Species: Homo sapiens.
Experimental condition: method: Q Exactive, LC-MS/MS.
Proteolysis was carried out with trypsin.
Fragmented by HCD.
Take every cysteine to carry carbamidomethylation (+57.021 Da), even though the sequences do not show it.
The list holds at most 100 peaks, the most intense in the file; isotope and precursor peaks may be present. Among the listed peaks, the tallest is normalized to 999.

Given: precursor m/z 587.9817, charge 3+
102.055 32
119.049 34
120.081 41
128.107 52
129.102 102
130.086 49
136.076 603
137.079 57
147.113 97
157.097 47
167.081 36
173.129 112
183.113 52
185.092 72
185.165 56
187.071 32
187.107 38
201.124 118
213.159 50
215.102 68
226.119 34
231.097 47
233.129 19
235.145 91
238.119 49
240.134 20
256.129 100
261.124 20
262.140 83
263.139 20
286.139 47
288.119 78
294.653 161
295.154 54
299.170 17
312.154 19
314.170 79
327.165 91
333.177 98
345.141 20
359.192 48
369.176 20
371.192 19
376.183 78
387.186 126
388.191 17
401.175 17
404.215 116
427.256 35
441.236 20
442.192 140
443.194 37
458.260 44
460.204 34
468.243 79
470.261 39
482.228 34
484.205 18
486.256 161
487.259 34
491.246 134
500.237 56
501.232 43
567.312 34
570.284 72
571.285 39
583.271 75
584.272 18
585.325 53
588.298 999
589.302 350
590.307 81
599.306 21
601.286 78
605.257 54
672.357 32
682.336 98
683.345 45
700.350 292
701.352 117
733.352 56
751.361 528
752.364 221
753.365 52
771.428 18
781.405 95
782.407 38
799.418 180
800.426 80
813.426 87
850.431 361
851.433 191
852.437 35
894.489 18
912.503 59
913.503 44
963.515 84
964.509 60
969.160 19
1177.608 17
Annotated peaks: 147.11 [y1+], 262.14 [y2+], 333.18 [y3+], 404.22 [y4+], 491.25 [y5+], 294.65 [y6++], 751.36 [y7+], 376.18 [y7++], 850.43 [y8+], 963.52 [y9+], 1177.61 [y11+], 781.41 [y15++], 201.12 [b2+], 387.19 [b4+], 486.26 [b5+], 585.33 [b6+], 700.35 [b7+], 799.42 [b8+], 912.50 [b9+], 129.10 [y1-H2O+], 130.09 [y1-NH3+], 570.28 [y6-H2O+], 286.14 [y6-NH3++], 733.35 [y7-H2O+], 183.11 [b2-H2O+], 312.15 [b3-H2O+], 369.18 [b4-H2O+], 468.24 [b5-H2O+], 567.31 [b6-H2O+], 682.34 [b7-H2O+], 894.49 [b9-H2O+], 173.13 [a2+], 359.19 [a4+], 458.26 [a5+], 672.36 [a7+], 771.43 [a8+], 157.10 [int(GV)], 167.08 [int(PS-H2O)], 185.09 [int(PS)], 185.17 [int(VI-CO)], 187.07 [int(EG)], 187.11 [int(VD-CO)], 213.16 [int(VI)], 215.10 [int(VD)], 231.10 [int(TE)], 233.13 [int(YP-CO)], 235.15 [int(VY-CO)], 238.12 [int(PSA-H2O)], 256.13 [int(PSA)], 261.12 [int(YP)], 263.14 [int(VY)], 288.12 [int(TEG)], 314.17 [int(VVD)], 327.17 [int(PSAA)], 345.14 [int(SAAD)], 371.19 [int(GVVD)], 427.26 [int(VDVI)], 442.19 [int(PSAAD)], 102.06 [E immonium], 136.08 [Y immonium], 137.08 [Y immonium isotope], 295.15 [y6++ isotope], 388.19 [b4+ isotope], 443.19 [int(PSAAD) isotope], 487.26 [b5+ isotope], 571.29 [y6-H2O+ isotope], 683.35 [b7-H2O+ isotope], 701.35 [b7+ isotope], 752.36 [y7+ isotope], 753.37 [y7+ 2nd isotope], 800.43 [b8+ isotope], 851.43 [y8+ isotope], 852.44 [y8+ 2nd isotope], 913.50 [b9+ isotope]
Call: VTEGVVDVIVYPSAADK, probability 0.99
Modified residues: none
Calculated mass: 1760.9196 Da
Matched intensity: 74%
Cleavages seen: 14 of 16
Protein: APOBEC1 complementation factor (A1CF, Q9NQ94)
Protein positions: 159-175
Organism: Homo sapiens
Observed mass: 1760.923 Da